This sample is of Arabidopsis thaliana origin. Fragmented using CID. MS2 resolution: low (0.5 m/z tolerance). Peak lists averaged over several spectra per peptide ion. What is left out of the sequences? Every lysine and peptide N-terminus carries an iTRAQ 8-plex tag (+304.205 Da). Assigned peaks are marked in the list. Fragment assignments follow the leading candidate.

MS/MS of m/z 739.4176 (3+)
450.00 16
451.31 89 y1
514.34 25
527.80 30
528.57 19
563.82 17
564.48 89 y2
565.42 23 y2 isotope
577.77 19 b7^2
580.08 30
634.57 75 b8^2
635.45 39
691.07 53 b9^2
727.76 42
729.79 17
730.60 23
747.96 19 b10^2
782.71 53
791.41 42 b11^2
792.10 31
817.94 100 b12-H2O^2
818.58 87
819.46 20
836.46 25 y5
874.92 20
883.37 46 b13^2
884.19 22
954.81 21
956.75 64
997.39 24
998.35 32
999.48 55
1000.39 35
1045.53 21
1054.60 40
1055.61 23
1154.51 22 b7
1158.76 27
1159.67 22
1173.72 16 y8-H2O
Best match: SVNEQYEILNSAIK [probable, 90%]
PTMs: only the fixed ones
Theoretical neutral mass: 2215.2310 Da
Intensity explained: 42%
Protein match: Glycerol-3-phosphate acyltransferase, chloroplastic (ATS1, Q43307)
Organism: Arabidopsis thaliana